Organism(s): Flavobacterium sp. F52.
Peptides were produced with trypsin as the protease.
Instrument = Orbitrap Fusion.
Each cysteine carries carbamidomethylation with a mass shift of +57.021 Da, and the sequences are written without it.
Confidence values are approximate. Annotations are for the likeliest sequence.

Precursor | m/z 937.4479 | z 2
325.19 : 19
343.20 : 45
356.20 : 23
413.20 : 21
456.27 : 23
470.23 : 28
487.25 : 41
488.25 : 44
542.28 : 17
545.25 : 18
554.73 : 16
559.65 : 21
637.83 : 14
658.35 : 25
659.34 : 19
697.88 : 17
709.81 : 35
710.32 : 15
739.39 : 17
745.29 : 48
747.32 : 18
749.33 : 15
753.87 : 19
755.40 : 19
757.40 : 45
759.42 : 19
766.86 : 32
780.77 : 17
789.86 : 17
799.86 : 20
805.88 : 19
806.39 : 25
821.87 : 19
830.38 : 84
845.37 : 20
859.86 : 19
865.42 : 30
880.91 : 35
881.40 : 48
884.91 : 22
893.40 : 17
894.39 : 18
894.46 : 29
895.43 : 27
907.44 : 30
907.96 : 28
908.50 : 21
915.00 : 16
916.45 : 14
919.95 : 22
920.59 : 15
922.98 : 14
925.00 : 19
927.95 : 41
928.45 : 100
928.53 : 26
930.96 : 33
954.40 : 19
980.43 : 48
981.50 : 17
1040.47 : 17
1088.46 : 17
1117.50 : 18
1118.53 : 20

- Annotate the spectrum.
  m/z 487.25: y4
m/z 749.33: y6 +FD
m/z 893.40: y8 +GS
m/z 980.43: y9 +S
m/z 1117.50: y10 +H
m/z 709.81: y13++ +SDV
m/z 830.38: y15++ +QI
m/z 880.91: y16++ +T
m/z 343.20: b3 +ITQ
m/z 456.27: b4 +I
m/z 658.35: b6 +SD
m/z 757.40: b7 +V
m/z 894.46: b8 +H
m/z 981.50: b9 +S
m/z 470.23: y4-NH3
m/z 821.87: y15-NH3++
m/z 325.19: b3-H2O
m/z 739.39: b7-H2O
m/z 928.45: precursor-H2O++

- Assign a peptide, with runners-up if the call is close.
  ITQISDVHSGSFDNPEK
Chance of being right: 99%

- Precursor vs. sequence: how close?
  From the calculated m/z, 937.4500, an error of -2.2 ppm follows.